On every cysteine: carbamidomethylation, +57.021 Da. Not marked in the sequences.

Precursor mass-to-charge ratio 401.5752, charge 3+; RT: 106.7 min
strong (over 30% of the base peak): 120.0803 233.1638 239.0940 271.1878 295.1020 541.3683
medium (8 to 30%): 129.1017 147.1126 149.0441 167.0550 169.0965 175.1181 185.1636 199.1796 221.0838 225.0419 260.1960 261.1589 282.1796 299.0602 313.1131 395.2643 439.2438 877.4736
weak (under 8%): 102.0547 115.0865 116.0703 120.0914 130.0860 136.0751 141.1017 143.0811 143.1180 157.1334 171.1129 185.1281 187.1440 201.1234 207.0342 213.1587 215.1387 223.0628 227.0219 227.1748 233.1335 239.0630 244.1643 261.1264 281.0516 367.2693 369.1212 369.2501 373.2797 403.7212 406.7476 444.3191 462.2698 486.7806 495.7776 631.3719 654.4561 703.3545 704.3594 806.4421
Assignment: VLIATDKPFAK [0.99]
Modified residues: none
Precursor error: -2.7 ppm
Share of listed intensity explained: 20%
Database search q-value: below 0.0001
Precursor neutral mass: 1201.704 Da
Fragment ions: [(120.0803, "imm(F)"), (129.1017, "y1-H2O"), (185.1636, "a2"), (147.1126, "y1"), (877.4736, "y8"), (439.2438, "y8(2+)"), (495.7776, "y9(2+)"), (213.1587, "b2"), (806.4421, "y7"), (130.0860, "y1-NH3"), (462.2698, "y4"), (486.7806, "y9-H2O(2+)"), (403.7212, "y7(2+)"), (201.1234, "y2-NH3")]

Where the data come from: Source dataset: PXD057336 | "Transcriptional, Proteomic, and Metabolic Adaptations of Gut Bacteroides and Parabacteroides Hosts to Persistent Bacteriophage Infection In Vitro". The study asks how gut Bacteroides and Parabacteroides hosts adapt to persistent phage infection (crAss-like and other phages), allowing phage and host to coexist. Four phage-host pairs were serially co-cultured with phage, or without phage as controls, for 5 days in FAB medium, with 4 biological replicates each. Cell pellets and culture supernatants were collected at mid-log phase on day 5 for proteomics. Digestion enzyme: trypsin. Instrument used: Orbitrap Exploris 480. Fragmentation used: HCD.